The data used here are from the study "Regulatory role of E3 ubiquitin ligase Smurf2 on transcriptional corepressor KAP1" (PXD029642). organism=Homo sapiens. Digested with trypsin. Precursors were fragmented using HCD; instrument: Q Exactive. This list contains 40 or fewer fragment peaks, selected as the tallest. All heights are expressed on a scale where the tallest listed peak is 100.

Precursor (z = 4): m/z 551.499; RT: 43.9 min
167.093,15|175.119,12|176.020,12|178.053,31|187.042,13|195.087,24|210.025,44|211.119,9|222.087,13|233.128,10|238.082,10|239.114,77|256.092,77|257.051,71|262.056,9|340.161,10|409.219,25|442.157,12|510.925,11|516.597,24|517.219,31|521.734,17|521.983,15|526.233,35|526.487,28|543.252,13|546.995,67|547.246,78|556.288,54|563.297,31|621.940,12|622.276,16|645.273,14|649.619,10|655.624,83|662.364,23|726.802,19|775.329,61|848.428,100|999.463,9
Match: THSGEKPHGC(cam)SEC(cam)QKAFSR (0.35); or THTGEKPFVC(cam)DKC(cam)PKAFK and an iron(III) ion in place of three protons (+52.911 Da), position not fixed by the fragments (0.15); or something unlisted (0.50)
Neutral mass: 2201.967 Da
Fragment ions for the leading candidate:
ion	m/z
y1	175.12
a2	211.12
b2	239.11
y3	409.22
precursor-H2O 4+	547.00
precursor-NH3 4+	547.25
b12-H2O 2+	645.27
y17 3+	655.62